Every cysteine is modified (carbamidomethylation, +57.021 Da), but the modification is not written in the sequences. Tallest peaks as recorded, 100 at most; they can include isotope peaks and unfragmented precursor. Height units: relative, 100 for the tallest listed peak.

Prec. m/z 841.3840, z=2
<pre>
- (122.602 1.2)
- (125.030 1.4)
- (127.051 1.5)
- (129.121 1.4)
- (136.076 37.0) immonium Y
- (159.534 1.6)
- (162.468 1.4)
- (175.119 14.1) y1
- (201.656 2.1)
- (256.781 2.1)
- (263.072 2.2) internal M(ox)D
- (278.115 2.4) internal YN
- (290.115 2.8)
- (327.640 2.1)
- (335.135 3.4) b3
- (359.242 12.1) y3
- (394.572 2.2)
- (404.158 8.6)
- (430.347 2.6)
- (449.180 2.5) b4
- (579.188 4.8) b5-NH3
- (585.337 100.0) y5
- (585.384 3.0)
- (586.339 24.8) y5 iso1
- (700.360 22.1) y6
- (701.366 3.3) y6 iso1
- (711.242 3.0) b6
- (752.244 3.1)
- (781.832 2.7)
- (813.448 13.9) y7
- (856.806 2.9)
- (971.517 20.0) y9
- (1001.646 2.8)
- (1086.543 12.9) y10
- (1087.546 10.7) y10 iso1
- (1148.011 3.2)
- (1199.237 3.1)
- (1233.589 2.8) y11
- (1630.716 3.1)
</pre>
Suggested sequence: GYNNM(ox)DGTIDPEALR, 0.99
PTMs: oxidation on M5 | Formula: C69H108N20O27S | Explained intensity: 84% | Source protein: beta-glucosidase (MYP_4245, A0A098LJ93) | Residues: 38-52 | Species: Sporocytophaga myxococcoides | Order not fixed by the main ion series: G1-N3, G7-T8, P11-E12, A13-L14

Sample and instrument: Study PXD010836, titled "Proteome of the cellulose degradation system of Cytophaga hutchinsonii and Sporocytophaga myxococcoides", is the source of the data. Organisms in this study: Cytophaga hutchinsonii and Sporocytophaga myxococcoides. Sample conditions: strain: DSM11118; extract: inner membrane fraction; medium: McBride minimal medium. Protease used: trypsin. Tandem mass spectra were obtained on Q Exactive by means of HCD fragmentation.